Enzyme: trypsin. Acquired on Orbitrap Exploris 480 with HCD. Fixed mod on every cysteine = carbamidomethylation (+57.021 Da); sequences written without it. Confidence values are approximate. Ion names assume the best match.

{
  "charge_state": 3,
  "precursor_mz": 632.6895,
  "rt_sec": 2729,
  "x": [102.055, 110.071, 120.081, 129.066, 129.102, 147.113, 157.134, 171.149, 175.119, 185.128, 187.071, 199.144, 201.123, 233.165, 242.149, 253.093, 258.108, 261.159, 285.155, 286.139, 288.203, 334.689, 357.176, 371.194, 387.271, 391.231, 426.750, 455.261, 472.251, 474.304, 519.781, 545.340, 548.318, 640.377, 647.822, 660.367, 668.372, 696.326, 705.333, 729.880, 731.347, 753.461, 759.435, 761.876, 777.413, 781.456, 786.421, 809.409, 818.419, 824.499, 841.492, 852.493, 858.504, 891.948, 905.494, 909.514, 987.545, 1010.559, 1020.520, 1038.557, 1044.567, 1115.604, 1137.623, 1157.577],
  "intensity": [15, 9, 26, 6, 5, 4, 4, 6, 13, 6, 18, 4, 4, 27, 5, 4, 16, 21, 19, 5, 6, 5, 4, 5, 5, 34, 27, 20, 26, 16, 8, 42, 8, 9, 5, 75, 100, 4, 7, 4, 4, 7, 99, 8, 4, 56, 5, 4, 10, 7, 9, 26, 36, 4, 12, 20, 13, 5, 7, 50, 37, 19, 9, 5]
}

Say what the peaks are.
175.119: y1+ +R, 288.203: y2+ +L, 387.271: y3+ +V, 474.304: y4+ +S, 545.340: y5+ +A, 660.367: y6+ +D, 759.435: y7+ +V, 858.504: y8+ +V, 987.545: y9+ +E, 1044.567: y10+ +G, 1115.604: y11+ +A, 472.251: b4+, 285.155: b5++ +P, 668.372: b6+ +V, 334.689: b6++, 781.456: b7+ +L, 391.231: b7++, 852.493: b8+ +A, 426.750: b8++, 909.514: b9+ +G, 455.261: b9++, 1038.557: b10+ +E, 519.781: b10++, 1137.623: b11+ +V, 640.377: a6+, 753.461: a7+, 824.499: a8+, 1010.559: a10+, 129.066: AG internal, 157.134: LA-CO internal, 171.149: VV-CO internal, 185.128: LA internal, 187.071: GE internal, 199.144: VV internal, 242.149: LAG internal, 258.108: AGE internal, 286.139: GEV internal, 357.176: AGEV internal, 371.194: LAGE internal, 102.055: imm(E)

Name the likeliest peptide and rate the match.
RESVPVLAGEVVDASVLR [firm]

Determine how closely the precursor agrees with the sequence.
The theoretical m/z is 632.6898, which gives an error of -0.5 ppm.

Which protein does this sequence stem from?
Isocitrate dehydrogenase [NADP] (FRZ02_19285, A0ABY3GV69, Streptomyces albidoflavus), residues 211 to 228; the same sequence is also encoded elsewhere (other genes: 2).